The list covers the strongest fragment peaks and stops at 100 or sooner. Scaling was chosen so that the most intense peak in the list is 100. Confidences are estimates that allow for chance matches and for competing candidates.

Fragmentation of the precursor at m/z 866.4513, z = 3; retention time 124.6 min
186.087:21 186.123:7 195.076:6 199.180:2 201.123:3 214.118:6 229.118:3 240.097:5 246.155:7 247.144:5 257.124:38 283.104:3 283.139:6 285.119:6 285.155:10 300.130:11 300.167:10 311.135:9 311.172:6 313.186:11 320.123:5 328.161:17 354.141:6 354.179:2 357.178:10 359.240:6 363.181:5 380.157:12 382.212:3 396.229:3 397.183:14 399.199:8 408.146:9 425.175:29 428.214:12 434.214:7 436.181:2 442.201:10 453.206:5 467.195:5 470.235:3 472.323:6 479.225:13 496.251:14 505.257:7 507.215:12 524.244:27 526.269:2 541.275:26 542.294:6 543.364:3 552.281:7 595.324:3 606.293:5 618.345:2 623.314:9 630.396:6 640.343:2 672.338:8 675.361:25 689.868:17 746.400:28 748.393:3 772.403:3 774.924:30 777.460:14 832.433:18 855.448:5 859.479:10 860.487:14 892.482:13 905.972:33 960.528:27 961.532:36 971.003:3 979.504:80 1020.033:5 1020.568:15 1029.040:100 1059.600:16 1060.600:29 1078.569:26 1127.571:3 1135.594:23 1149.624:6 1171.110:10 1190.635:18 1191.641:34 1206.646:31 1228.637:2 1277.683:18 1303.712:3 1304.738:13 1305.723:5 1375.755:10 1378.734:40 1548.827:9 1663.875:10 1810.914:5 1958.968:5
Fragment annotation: 246.155 [y2], 359.240 [y3], 472.323 [y4], 543.364 [y5], 630.396 [y6], 777.460 [y7], 892.482 [y8], 1020.568 [y9], 1149.624 [y10], 1206.646 [y11], 1277.683 [y12], 1378.734 [y13], 689.868 [y13 2+], 746.400 [y14 2+], 1548.827 [y15], 774.924 [y15 2+], 1663.875 [y16], 832.433 [y16 2+], 1810.914 [y17], 905.972 [y17 2+], 979.504 [y18 2+], 1029.040 [y19 2+], 1078.569 [y20 2+], 1135.594 [y21 2+], 1171.110 [y22 2+], 257.124 [b3], 328.161 [b4], 442.201 [b5], 541.275 [b6], 640.343 [b7], 971.003 [y18-NH3 2+], 1020.033 [y19-H2O 2+], 240.097 [b3-NH3], 311.135 [b4-NH3], 425.175 [b5-NH3], 524.244 [b6-NH3], 623.314 [b7-NH3], 300.167 [a4], 186.087 [internal AN], 186.123 [internal NV-CO], 214.118 [internal NV], 247.144 [internal VF], 285.155 [internal ANV], 300.130 [internal NAN], 313.186 [internal NVV], 320.123 [internal FDG], 399.199 [internal NANV], 467.195 [internal FFDG]
Match: AANANVVFFDGITAGEKDFSALIAR
Estimated confidence: firm, 99%
Precursor mass error: +1.4 ppm
Explained intensity: 64%
Backbone bonds with an ion: 21 of 24
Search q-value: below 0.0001
Further peaks fit a co-eluting peptide: VEQALMVTIAGIAAGMR/2 at m/z 865.97, with 229.118 [b2], 357.178 [b3], 363.181 [y3], 428.214 [b4], 434.214 [y4], 505.257 [y5], 672.338 [b6], 675.361 [y7], 859.479 [y9], 960.528 [y10], 1059.600 [y11], 1190.635 [y12], 1303.712 [y13]

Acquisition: The study's record names Escherichia coli and Bacillus subtilis subsp. subtilis 6051-HGW. Benchmark for protein-based stable isotope probing: Escherichia coli and Bacillus subtilis pure cultures were grown to saturation labeling with glucose in which 0 to 10% was replaced by single-carbon labeled 13C2 glucose (eight levels, triplicate cultures). Proteomes were measured to test algorithms estimating 13C content of peptides. Sample conditions: strain: K12; material: cells; medium: M9 minimal medium with glucose; treatment: glucose-2-13C labeling; dose: 0% 13C2 glucose (natural abundance). Enzymatic digestion was performed using trypsin. Instrument: Q Exactive Plus (fragmentation by HCD).